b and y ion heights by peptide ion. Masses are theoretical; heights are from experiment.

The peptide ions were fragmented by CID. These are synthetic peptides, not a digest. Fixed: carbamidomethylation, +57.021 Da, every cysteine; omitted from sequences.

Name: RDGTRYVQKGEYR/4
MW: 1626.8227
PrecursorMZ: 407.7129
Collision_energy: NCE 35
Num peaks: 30
136.571 3 b2(2+)
175.119 5 y1
218.119 2 y5(3+)
262.627 7 y4(2+)
272.135 22 b2
293.656 18 b5(2+)
326.674 8 y5(2+)
329.157 3 b3
338.182 63 y2
348.182 3 y8(3+)
368.868 4 b9(3+)
375.188 20 b6(2+)
387.876 12 b10(3+)
390.704 1 y6(2+)
424.722 66 b7(2+)
430.204 2 b4
430.890 13 b11(3+)
433.898 27 y10(3+)
440.238 4 y7(2+)
452.905 65 y11(3+)
467.225 22 y3
485.244 5 b12(3+)
488.752 85 b8(2+)
491.248 11 y12(3+)
521.769 10 y8(2+)
524.246 100 y4
552.799 52 b9(2+)
652.341 11 y5
678.855 2 y11(2+)
736.368 2 y12(2+)

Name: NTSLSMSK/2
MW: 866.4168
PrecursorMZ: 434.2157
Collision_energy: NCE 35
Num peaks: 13
216.098 39 b2
234.145 3 y2
303.130 2 b3
365.185 3 y3
377.194 5 y7(2+)
416.214 50 b4
452.217 11 y4
503.246 1 b5
565.301 17 y5
634.286 5 b6
652.333 100 y6
721.319 1 b7
753.381 3 y7

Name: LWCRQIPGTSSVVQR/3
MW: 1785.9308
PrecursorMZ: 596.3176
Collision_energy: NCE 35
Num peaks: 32
300.171 7 b2
303.178 3 y2
308.655 2 b4(2+)
338.193 2 y6(2+)
372.684 7 b5(2+)
388.717 2 y7(2+)
402.246 15 y3
417.227 1 y8(2+)
429.226 40 b6(2+)
460.201 2 b3
465.754 100 y9(2+)
477.753 7 b7(2+)
501.314 9 y4
506.263 5 b8(2+)
522.296 7 y10(2+)
556.787 25 b9(2+)
586.325 6 y11(2+)
588.346 31 y5
616.302 4 b4
643.819 4 b11(2+)
664.376 5 y12(2+)
675.378 18 y6
693.353 15 b12(2+)
742.888 7 b13(2+)
744.361 45 b5
776.426 6 y7
806.917 4 b14(2+)
833.448 7 y8
837.431 7 y14(2+)
857.445 65 b6
930.500 62 y9
1011.519 1 b8

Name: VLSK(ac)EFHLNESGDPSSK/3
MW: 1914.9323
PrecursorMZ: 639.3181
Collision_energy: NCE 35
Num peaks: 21
213.160 4 b2
300.192 1 b3
418.230 26 y4
517.243 1 y10(2+)
555.801 3 b9(2+)
585.773 4 y11(2+)
590.278 4 y6
599.340 2 b5
620.322 7 b10(2+)
659.307 4 y12(2+)
663.838 3 b11(2+)
677.310 5 y7
723.828 6 y13(2+)
749.862 19 b13(2+)
806.353 2 y8
808.881 5 y14(2+)
852.397 100 y15(2+)
883.467 1 b7
885.421 1 b16(2+)
908.939 4 y16(2+)
920.396 2 y9

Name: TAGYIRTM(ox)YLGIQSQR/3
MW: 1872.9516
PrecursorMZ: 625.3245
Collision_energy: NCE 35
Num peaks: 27
230.114 1 b3
390.210 4 y3
393.177 3 b4
401.233 1 y7(2+)
455.726 2 b8(2+)
482.764 1 y8(2+)
506.261 2 b5
518.268 9 y4
537.258 7 b9(2+)
593.800 17 b10(2+)
606.806 3 y10(2+)
631.352 2 y5
662.362 1 b6
678.853 7 b12(2+)
684.856 9 y11(2+)
688.374 20 y6
741.398 28 y12(2+)
742.882 8 b13(2+)
786.398 2 b14(2+)
801.458 3 y7
822.930 8 y13(2+)
850.427 1 b15(2+)
851.441 100 y14(2+)
886.959 4 y15(2+)
910.445 1 b8
964.521 1 y8
1073.508 2 b9

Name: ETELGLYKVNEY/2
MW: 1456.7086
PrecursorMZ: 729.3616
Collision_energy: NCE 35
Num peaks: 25
231.098 3 b2
311.124 7 y2
360.140 11 b3
408.200 4 y6(2+)
425.167 14 y3
473.224 9 b4
524.235 8 y4
530.246 9 b5
549.795 2 y9(2+)
574.303 5 b10(2+)
614.316 4 y10(2+)
638.825 75 b11(2+)
643.330 26 b6
652.330 59 y5
664.840 2 y11(2+)
806.393 27 b7
815.393 100 y6
928.477 25 y7
934.488 10 b8
985.499 81 y8
1033.556 36 b9
1098.583 18 y9
1147.599 29 b10
1227.626 6 y10
1276.642 9 b11